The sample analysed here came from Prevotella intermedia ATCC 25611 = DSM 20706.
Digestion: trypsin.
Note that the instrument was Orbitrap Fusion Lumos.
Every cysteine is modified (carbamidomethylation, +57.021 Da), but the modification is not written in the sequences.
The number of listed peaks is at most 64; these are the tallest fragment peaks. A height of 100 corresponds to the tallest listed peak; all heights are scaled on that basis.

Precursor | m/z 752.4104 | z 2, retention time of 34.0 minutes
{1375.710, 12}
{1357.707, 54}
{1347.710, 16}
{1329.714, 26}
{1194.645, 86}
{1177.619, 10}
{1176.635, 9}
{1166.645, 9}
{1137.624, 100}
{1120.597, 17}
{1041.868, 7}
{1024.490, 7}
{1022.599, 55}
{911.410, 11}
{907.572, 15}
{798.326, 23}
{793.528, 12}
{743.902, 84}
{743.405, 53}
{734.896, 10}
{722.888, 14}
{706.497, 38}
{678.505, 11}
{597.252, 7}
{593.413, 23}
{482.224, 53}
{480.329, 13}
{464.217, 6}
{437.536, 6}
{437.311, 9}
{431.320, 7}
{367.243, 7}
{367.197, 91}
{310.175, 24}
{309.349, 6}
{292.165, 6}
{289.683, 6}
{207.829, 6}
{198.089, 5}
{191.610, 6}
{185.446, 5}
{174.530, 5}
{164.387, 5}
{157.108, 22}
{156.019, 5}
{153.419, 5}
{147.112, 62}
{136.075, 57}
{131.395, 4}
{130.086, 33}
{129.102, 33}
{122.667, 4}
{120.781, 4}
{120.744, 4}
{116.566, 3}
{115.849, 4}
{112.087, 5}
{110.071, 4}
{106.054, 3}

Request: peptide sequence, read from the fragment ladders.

The precursor has m/z 752.4104 and charge 2+, which gives a neutral mass of 1502.806 Da.

y series, read from the C-terminus, beginning at water plus a proton (19.018):
y1 147.112: +128.094 = K
y2 310.175: +163.063 = Y
y3 367.197: +57.022 = G
y4 482.224: +115.027 = D
y5 597.252: +115.028 = D
y7 798.326: +201.074 = a gap that may be N + S (this step gives no order)
y8 911.410: +113.084 = L/I
y9 1024.490: +113.080 = L/I
y ion 1347.710: +323.220 = an unread stretch
What is left from the last y ion to MH+: 156.10 = R

Starting from a proton (1.007), the b series reads from the N-terminus:
b ion 367.243: +366.236 = an unread stretch
b ion 480.329: +113.086 = L/I
b ion 593.413: +113.084 = L/I
b ion 706.497: +113.084 = L/I
b ion 793.528: +87.031 = S
b ion 907.572: +114.044 = N
b ion 1022.599: +115.027 = D
b ion 1137.624: +115.025 = D
b ion 1194.645: +57.021 = G
b ion 1357.707: +163.062 = Y
Beyond the last b ion, up to the whole peptide (MH+, less water): 128.10 = K

Across the two ladders, b 367.243 to the complement of y 1347.710: 210.13 = a gap that may be L/I + P (this step gives no order)

Combined: R<gap 210.13>LLLSNDDGYK. These steps give only the mass of each gap. Any L could be I.

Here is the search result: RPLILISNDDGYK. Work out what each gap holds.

210.13: PL, 210.137 by calculation
The peptide's calculated mass is 1502.809 Da.

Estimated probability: 99%
Assignments: [(112.087, "imm(R-NH3)"), (129.102, "y1-H2O+"), (130.086, "y1-NH3+"), (136.075, "imm(Y)"), (147.112, "y1+"), (292.165, "y2-H2O+"), (310.175, "y2+"), (367.197, "y3+"), (367.243, "b3+"), (437.311, "internal PLIL"), (464.217, "y4-H2O+"), (480.329, "b4+"), (482.224, "y4+"), (593.413, "b5+"), (597.252, "y5+"), (678.505, "a6+"), (706.497, "b6+"), (743.405, "precursor-H2O++"), (743.902, "precursor-NH3++"), (793.528, "b7+"), (798.326, "y7+"), (907.572, "b8+"), (911.410, "y8+"), (1022.599, "b9+"), (1024.490, "y9+"), (1120.597, "b10-NH3+"), (1137.624, "b10+"), (1166.645, "a11+"), (1176.635, "b11-H2O+"), (1177.619, "b11-NH3+"), (1194.645, "b11+"), (1329.714, "y12-H2O+"), (1347.710, "y12+"), (1357.707, "b12+")]